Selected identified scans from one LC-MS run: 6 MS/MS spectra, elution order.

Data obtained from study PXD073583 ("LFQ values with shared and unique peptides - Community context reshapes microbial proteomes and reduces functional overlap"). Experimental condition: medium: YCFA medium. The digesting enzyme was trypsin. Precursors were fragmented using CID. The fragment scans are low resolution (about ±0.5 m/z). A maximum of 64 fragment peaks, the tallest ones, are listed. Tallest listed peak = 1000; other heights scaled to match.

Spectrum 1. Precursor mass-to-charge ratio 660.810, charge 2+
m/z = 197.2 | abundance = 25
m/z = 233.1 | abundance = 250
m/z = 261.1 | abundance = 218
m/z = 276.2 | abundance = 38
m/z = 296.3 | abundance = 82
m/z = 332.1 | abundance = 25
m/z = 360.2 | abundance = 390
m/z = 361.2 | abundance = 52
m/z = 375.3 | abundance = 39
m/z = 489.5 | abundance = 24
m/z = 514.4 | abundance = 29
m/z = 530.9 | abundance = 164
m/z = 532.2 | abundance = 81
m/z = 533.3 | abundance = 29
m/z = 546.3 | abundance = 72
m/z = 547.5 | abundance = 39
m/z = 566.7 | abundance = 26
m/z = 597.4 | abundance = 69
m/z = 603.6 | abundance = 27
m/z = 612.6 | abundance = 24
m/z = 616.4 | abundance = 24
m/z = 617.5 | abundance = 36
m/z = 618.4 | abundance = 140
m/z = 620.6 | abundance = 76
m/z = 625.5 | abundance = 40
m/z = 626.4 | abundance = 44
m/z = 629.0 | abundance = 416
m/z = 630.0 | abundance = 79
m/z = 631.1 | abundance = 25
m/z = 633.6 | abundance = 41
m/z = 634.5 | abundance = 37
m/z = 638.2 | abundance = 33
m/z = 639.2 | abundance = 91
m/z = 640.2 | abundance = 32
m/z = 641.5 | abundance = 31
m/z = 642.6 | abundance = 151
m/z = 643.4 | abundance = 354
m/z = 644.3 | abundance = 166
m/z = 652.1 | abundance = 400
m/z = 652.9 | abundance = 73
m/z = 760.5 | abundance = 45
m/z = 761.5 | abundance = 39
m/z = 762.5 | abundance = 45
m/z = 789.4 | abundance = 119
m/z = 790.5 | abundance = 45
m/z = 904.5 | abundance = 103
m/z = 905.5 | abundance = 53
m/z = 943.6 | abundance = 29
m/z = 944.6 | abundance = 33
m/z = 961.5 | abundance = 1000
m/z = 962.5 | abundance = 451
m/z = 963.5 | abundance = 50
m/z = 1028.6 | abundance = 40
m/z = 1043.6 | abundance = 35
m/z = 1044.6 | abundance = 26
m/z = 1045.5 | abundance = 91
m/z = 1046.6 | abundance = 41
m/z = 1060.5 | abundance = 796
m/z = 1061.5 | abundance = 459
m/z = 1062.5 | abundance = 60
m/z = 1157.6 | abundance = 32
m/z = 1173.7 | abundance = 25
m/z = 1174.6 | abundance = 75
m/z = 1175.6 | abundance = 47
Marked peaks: 276.2 y2 +EK, 375.3 y3 +V, 546.3 y5 +GN, 789.4 y7 +EN, 904.5 y8 +D, 961.5 y9 +G, 1060.5 y10 +V, 530.9 y10^2, 1173.7 y11 +I, 261.1 b2 +M(+15.99)I, 360.2 b3 +V, 532.2 b5 +GD, 1045.5 b10, 1174.6 b11 +E, 1043.6 y10-17, 514.4 b5-18, 1157.6 b11-17, 233.1 a2, 332.1 a3, 643.4 b6-18 or y6-17, 652.1 prec-18^2, 361.2 b3 M+1, 533.3 b5 M+1, 790.5 y7 M+1, 905.5 y8 M+1, 962.5 y9 M+1, 1044.6 y10-17 M+1, 1046.6 b10 M+1, 1061.5 y10 M+1, 1175.6 b11 M+1
Possible sequences:
#1 M(+15.99)IVGDENGNVEK (99%)
Monoisotopic mass: 1319.6027 Da; Residues the ladder does not order: E6-N7, G8-N9

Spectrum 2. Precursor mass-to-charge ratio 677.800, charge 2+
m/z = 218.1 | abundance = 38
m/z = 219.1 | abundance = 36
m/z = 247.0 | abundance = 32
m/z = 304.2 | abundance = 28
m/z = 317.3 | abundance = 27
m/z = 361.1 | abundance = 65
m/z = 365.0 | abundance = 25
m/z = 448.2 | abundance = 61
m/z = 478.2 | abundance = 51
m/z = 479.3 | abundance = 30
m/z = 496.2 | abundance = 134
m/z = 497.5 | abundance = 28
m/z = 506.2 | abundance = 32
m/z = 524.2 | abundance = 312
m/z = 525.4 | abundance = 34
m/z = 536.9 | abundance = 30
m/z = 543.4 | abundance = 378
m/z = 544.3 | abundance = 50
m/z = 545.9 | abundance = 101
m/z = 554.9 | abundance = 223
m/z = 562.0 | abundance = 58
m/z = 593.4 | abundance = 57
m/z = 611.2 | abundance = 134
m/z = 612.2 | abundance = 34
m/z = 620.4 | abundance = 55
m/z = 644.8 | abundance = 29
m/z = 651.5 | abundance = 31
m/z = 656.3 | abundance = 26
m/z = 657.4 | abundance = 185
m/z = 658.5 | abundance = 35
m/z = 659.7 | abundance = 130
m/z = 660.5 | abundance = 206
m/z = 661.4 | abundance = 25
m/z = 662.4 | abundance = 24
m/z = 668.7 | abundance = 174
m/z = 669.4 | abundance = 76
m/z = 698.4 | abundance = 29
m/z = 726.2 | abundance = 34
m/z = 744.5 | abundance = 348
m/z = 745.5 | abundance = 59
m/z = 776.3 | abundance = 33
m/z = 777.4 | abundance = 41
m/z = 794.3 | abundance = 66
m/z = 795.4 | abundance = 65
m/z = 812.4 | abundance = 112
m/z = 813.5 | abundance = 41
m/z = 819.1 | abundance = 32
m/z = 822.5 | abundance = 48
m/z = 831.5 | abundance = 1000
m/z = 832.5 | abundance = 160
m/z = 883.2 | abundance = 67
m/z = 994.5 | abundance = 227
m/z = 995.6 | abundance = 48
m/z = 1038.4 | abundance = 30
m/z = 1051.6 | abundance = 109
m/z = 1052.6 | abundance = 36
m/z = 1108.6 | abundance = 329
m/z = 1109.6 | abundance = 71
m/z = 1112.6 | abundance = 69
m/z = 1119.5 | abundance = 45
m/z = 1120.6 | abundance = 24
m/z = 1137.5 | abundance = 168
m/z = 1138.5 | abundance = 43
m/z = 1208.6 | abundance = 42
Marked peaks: 218.1 y2 +AK, 317.3 y3 +V, 543.4 y5 +PE, 657.4 y6 +N, 744.5 y7 +S, 831.5 y8 +S, 994.5 y9 +Y, 1051.6 y10 +G, 1108.6 y11 +G, 554.9 y11^2, 620.4 y12^2 +M, 247.0 b2 +DM, 304.2 b3 +G, 361.1 b4 +G, 524.2 b5 +Y, 611.2 b6 +S, 698.4 b7 +S, 812.4 b8 +N, 1038.4 b10 +PE, 1137.5 b11 +V, 1208.6 b12 +A, 545.9 y11-18^2, 506.2 b5-18, 794.3 b8-18, 1119.5 b11-18, 496.2 a5, 668.7 prec-18^2, 544.3 y5 M+1, 612.2 b6 M+1, 658.5 y6 M+1, 745.5 y7 M+1, 832.5 y8 M+1, 995.6 y9 M+1, 1052.6 y10 M+1, 1109.6 y11 M+1, 1138.5 b11 M+1
Possible sequences:
#1 DMGGYSSNPEVAK (99%)
Monoisotopic mass: 1353.5871 Da; Residues the ladder does not order: P9-E10

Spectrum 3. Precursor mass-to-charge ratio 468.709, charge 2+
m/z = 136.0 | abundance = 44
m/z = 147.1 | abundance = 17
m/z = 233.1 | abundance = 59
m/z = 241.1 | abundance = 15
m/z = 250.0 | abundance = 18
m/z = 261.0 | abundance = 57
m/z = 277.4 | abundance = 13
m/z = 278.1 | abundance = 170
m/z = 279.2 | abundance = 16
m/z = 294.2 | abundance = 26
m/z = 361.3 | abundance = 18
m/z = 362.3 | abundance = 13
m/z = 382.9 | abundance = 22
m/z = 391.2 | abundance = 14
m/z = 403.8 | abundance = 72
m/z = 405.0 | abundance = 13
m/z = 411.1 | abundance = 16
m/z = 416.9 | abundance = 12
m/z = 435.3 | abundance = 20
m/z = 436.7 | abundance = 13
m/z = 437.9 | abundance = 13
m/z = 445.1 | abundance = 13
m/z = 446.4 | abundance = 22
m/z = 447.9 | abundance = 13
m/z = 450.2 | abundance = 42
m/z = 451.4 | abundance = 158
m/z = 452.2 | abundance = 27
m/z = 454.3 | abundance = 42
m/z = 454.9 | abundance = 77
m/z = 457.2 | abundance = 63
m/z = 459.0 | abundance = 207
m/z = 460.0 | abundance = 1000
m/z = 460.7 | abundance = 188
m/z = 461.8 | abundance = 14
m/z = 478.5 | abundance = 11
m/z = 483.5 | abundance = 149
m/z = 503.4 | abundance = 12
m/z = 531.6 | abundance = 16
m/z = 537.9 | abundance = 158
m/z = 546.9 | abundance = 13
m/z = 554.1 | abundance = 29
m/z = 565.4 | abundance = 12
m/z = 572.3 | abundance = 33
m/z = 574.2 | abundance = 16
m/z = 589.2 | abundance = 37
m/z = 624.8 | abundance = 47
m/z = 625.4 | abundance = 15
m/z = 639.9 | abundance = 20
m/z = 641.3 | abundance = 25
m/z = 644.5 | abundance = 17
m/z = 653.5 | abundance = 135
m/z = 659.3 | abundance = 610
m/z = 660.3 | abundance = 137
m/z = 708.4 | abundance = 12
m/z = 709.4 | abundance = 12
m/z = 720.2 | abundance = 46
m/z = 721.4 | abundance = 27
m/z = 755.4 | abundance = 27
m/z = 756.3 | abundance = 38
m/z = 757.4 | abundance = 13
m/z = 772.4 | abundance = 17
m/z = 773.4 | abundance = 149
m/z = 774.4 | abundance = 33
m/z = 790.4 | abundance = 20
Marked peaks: 294.2 y2 +FK, 457.2 y3 +Y, 572.3 y4 +D, 659.3 y5 +S, 773.4 y6 +N, 278.1 b2 +YN, 790.4 b6, 641.3 y5-18, 755.4 y6-18, 756.3 y6-17, 261.0 b2-17, 460.0 prec-18^2, 460.7 prec-17^2, 660.3 y5 M+1, 757.4 y6-17 M+1, 774.4 y6 M+1
Possible sequences:
#1 YNSDYFK (99%)
Monoisotopic mass: 935.4025 Da; Residues the ladder does not order: none

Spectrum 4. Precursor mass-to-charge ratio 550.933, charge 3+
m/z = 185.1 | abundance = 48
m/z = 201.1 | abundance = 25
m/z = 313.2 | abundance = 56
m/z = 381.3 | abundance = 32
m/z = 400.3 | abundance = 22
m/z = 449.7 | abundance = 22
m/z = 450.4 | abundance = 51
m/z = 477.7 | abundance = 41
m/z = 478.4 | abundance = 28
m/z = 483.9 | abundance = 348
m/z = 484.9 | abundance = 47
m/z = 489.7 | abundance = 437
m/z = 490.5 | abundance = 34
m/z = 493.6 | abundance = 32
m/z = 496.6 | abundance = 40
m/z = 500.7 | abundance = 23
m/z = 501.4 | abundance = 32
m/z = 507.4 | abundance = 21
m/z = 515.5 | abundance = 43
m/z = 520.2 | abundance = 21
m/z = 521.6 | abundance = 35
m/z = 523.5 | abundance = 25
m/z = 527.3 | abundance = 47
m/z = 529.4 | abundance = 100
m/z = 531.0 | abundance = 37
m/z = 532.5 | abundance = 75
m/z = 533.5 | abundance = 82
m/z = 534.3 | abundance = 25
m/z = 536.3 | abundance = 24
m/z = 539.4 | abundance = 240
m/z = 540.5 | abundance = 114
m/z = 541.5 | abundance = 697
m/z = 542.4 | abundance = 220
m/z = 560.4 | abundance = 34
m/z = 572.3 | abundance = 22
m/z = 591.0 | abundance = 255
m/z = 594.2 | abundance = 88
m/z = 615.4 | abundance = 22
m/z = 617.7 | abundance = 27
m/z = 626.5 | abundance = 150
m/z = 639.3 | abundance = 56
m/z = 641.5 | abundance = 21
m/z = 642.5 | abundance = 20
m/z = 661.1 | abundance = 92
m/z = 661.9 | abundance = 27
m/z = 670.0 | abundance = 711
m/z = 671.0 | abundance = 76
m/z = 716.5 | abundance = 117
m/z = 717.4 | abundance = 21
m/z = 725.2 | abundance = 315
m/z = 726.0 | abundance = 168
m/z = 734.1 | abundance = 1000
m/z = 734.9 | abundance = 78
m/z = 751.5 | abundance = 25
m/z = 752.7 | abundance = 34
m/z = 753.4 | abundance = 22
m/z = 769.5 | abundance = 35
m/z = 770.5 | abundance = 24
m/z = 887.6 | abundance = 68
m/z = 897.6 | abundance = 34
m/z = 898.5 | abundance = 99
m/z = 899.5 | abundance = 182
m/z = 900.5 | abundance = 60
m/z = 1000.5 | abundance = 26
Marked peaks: 594.2 y6, 591.0 y11^2, 626.5 y12^2 +A, 670.0 y13^2 +S, 734.1 y14^2 +Q, 489.7 y14^3, 185.1 b2 +AL, 313.2 b3 +Q, 400.3 b4 +S, 572.3 b6 +AT, 529.4 b10^2, 615.4 b12^2 +GD, 661.1 y13-18^2 or y13-17^2
Possible sequences:
#1 ALQSATSHNFGDGFAK (99%)
Monoisotopic mass: 1649.7798 Da; Residues the ladder does not order: A1-L2, S7-F10, G11-D12, G13-K16

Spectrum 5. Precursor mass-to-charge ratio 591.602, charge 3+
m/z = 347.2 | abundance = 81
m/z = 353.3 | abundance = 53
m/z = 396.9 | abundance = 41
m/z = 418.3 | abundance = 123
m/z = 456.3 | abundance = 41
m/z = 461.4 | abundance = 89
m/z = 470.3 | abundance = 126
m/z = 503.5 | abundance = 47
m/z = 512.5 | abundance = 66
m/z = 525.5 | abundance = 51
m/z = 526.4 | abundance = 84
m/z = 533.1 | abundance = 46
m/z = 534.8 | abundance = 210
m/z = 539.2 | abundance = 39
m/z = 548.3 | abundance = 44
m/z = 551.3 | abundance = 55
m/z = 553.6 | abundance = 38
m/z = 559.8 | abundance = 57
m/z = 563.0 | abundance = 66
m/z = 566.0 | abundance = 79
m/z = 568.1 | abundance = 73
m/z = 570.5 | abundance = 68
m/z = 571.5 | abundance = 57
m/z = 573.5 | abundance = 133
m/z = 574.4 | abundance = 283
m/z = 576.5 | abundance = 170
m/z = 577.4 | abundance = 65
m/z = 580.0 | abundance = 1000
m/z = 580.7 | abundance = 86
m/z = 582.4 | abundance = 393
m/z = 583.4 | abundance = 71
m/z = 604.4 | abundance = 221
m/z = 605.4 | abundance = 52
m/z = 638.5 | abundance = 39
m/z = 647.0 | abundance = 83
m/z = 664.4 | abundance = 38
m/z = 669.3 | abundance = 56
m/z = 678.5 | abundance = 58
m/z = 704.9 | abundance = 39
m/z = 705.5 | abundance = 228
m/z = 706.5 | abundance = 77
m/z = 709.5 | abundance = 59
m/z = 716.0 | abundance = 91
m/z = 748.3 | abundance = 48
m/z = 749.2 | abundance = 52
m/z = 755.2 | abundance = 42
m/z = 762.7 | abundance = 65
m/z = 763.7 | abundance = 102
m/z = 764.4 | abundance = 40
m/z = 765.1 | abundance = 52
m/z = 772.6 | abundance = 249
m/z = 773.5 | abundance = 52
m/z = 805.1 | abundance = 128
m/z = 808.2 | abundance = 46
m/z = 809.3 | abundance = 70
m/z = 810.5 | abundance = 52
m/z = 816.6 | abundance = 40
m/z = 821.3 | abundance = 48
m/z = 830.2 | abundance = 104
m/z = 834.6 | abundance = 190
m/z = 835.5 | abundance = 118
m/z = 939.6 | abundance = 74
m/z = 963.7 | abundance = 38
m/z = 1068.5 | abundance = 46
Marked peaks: 347.2 y3 +TVK, 418.3 y4 +A, 604.4 y5 +W, 705.5 y6 +T, 834.6 y7 +E, 963.7 y8 +E, 647.0 y11^2 +PMT, 772.6 y13^2 +NH, 830.2 y14^2 +D, 709.5 b6, 939.6 b8 +TE, 470.3 b8^2, 1068.5 b9 +E, 534.8 b9^2, 678.5 b11^2 +TW, 461.4 b8-18^2, 576.5 b10-18^2, 805.1 b14-18^2, 605.4 y5 M+1, 706.5 y6 M+1, 835.5 y7 M+1
Possible sequences:
#1 NDNHPMTEETWATVK (99%)
Monoisotopic mass: 1771.7835 Da; Residues the ladder does not order: N3-H4, P5-M6, T13-K15

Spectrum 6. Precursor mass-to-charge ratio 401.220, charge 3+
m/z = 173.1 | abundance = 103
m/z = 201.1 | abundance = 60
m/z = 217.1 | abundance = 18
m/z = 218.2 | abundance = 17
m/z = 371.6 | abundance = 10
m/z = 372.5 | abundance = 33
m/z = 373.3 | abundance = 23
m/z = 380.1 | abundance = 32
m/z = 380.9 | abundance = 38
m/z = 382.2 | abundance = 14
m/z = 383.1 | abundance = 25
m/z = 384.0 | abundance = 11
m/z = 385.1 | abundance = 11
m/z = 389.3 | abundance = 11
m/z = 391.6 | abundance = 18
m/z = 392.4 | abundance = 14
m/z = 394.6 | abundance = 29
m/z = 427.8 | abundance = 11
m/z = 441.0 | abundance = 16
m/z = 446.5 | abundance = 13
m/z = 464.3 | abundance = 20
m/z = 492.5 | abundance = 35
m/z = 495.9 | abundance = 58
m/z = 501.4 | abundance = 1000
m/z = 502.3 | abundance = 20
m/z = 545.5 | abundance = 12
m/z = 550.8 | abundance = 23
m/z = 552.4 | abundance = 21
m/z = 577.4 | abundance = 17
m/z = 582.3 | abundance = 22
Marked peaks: 501.4 y8^2, 550.8 y9^2 +V, 201.1 b2 +TV, 173.1 a2
Possible sequences:
#1 TVFDKYTSIK (90%)
Monoisotopic mass: 1200.6390 Da; Residues the ladder does not order: F3-K10